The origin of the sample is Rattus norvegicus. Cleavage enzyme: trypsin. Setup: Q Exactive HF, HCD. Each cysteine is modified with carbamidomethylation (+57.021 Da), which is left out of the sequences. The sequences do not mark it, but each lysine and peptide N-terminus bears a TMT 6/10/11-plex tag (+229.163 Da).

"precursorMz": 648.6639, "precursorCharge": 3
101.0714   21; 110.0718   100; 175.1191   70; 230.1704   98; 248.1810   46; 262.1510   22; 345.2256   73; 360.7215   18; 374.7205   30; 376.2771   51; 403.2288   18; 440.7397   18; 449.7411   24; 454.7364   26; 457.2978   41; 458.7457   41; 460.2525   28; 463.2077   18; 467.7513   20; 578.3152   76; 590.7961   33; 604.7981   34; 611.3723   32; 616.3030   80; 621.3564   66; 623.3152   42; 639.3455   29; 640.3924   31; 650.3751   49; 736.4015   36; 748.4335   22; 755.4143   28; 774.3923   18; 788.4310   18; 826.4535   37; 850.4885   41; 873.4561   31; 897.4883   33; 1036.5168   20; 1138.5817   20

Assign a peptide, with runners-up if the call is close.
  VQPGHCYHLYN[Deamidated]GLR, probability 99%

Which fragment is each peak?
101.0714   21 [immonium Q]; 110.0718   100 [immonium H]; 175.1191   70 [y1]; 230.1704   98 [whole tag]; 248.1810   46 [unknown]; 262.1510   22 [unknown]; 345.2256   73 [y3]; 360.7215   18 [unknown]; 374.7205   30 [b5^2+]; 376.2771   51 [unknown]; 403.2288   18 [unknown]; 440.7397   18 [unknown]; 449.7411   24 [unknown]; 454.7364   26 [b6^2+]; 457.2978   41 [b2]; 458.7457   41 [unknown]; 460.2525   28 [y4]; 463.2077   18 [unknown]; 467.7513   20 [unknown]; 578.3152   76 [unknown]; 590.7961   33 [unknown]; 604.7981   34 [b8^2+]; 611.3723   32 [b4]; 616.3030   80 [unknown]; 621.3564   66 [unknown]; 623.3152   42 [y5]; 639.3455   29 [unknown]; 640.3924   31 [unknown]; 650.3751   49 [unknown]; 736.4015   36 [y6]; 748.4335   22 [b5]; 755.4143   28 [unknown]; 774.3923   18 [unknown]; 788.4310   18 [unknown]; 826.4535   37 [unknown]; 850.4885   41 [unknown]; 873.4561   31 [y7]; 897.4883   33 [unknown]; 1036.5168   20 [y8]; 1138.5817   20 [unknown]